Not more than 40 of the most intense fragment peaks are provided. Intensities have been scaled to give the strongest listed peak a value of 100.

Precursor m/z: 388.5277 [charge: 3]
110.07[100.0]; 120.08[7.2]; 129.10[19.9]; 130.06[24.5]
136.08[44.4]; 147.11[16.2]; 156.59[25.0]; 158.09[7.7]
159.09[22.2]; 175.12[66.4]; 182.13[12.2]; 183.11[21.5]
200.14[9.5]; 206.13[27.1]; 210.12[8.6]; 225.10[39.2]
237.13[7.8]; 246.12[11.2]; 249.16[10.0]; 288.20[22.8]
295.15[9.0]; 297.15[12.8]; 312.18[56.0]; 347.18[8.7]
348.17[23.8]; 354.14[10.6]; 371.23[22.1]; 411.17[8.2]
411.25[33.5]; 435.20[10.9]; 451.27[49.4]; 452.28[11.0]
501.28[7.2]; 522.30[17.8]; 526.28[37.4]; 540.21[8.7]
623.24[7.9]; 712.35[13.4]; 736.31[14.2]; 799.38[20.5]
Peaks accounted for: 175.12 y1 | 312.18 y2 | 156.59 y2^2 | 411.25 y3 | 206.13 y3^2 | 712.35 y5 | 799.38 y6 | 158.09 y1-17 | 295.15 y2-17 | 210.12 b2-18 | 347.18 b3-18 | 348.17 b3-17 | 435.20 b4-17 | 736.31 b6-17 | 200.14 a2 | 237.13 VH internal | 110.07 imm H | 159.09 imm W
Candidates, best first:
  QVHSWDVHR 0.99
Modified residues: none | Molecular formula: C51H74N18O14 | Calculated monoisotopic mass: 1162.5632 Da | Precursor error: -1.6 ppm | Intensity explained: 52% | Bonds covered: 5 of 8 | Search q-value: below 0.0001 | Source protein: Nuclear pore complex protein Nup133 (Nup133, Q8R0G9) | Taxon: Mus musculus | Measured neutral mass: 1162.561 Da | Order not shown by the fragments: Q1-H3, W5-D6
Another precursor seems to contribute: SHEGETAYIR/3 at m/z 388.19, with 225.10 b2 | 288.20 y2 | 354.14 b3 | 451.27 y3 | 522.30 y4 | 540.21 b5

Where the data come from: In terms of species, the sample is from Mus musculus. Peptides were generated by digestion with trypsin. The instrument in this experiment was Orbitrap Exploris 480; ions were fragmented by HCD.